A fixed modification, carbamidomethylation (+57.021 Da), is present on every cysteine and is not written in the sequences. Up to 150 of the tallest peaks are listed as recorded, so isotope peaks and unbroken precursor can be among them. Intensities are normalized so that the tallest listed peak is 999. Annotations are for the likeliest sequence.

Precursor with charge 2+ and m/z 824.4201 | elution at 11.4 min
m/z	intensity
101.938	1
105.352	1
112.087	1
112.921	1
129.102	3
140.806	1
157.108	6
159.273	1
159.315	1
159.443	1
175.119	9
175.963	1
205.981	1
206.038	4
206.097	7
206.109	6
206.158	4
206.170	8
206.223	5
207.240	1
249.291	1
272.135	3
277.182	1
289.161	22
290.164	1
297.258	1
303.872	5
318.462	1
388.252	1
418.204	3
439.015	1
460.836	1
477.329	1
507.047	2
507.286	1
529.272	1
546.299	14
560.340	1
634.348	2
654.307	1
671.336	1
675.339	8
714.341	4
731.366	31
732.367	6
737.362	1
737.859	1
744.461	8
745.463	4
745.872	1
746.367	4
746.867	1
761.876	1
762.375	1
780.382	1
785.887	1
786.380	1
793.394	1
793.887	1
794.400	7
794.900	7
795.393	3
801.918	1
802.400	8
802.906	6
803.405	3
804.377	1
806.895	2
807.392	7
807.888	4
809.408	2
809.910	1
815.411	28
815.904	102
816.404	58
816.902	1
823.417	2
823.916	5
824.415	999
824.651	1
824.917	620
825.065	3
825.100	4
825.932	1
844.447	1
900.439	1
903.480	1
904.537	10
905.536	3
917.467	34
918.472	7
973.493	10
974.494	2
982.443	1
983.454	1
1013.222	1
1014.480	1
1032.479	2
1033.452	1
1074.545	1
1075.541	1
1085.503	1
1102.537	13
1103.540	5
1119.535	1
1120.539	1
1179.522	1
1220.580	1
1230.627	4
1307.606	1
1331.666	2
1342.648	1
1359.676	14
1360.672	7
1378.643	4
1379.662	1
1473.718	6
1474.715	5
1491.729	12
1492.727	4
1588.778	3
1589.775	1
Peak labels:
| m/z | ion |
|---|---|
| 175.119 | y1 |
| 289.161 | y2 |
| 418.204 | y3 |
| 546.299 | y4 |
| 675.339 | y5 |
| 804.377 | y6 |
| 917.467 | y7 |
| 1119.535 | y9 |
| 1220.580 | y10 |
| 1307.606 | y11 |
| 654.307 | y11++ |
| 1378.643 | y12 |
| 1491.729 | y13 |
| 746.367 | y13++ |
| 731.366 | b7 |
| 844.447 | b8 |
| 973.493 | b9 |
| 1102.537 | b10 |
| 1230.627 | b11 |
| 1359.676 | b12 |
| 1473.718 | b13 |
| 737.362 | b13++ |
| 157.108 | y1-H2O |
| 272.135 | y2-NH3 |
| 529.272 | y4-NH3 |
| 786.380 | y6-H2O |
| 900.439 | y7-NH3 |
| 1014.480 | y8-H2O |
| 714.341 | b7-NH3 |
| 1085.503 | b10-NH3 |
| 1342.648 | b12-NH3 |
| 671.336 | b12-H2O++ |
| 1074.545 | a10 |
| 815.411 | precursor-H2O++ |
| 815.904 | precursor-NH3++ |
| 824.415 | precursor++ |
| 112.087 | Imm-R-NH3 |
| 290.164 | y2 isotope |
| 732.367 | b7 isotope |
| 737.859 | b13++ isotope |
| 746.867 | y13++ isotope |
| 816.404 | precursor-NH3++ isotope |
| 816.902 | precursor-NH3++ 2nd isotope |
| 824.917 | precursor++ isotope |
| 918.472 | y7 isotope |
| 974.494 | b9 isotope |
| 1075.541 | a10 isotope |
| 1103.540 | b10 isotope |
| 1120.539 | y9 isotope |
| 1360.672 | b12 isotope |
| 1474.715 | b13 isotope |
| 1492.727 | y13 isotope |
Plausible peptides:
#1 RLASTSDIEEKENR | very strong, 99%
Chemical formula: C66H114N22O27 | Calculated mass: 1646.8224 Da | Precursor error: +2.0 ppm | Share of listed intensity explained: 92% | Backbone bonds with an ion: 12 of 13 | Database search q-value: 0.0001 | Observed mass: 1646.826 Da | Residues whose order the peaks leave open: S6-D7

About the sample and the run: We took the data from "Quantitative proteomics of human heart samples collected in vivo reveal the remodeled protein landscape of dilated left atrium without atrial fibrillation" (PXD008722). Species: Homo sapiens. Proteins were cut into peptides with trypsin. Which instrument and fragmentation? Q Exactive and HCD.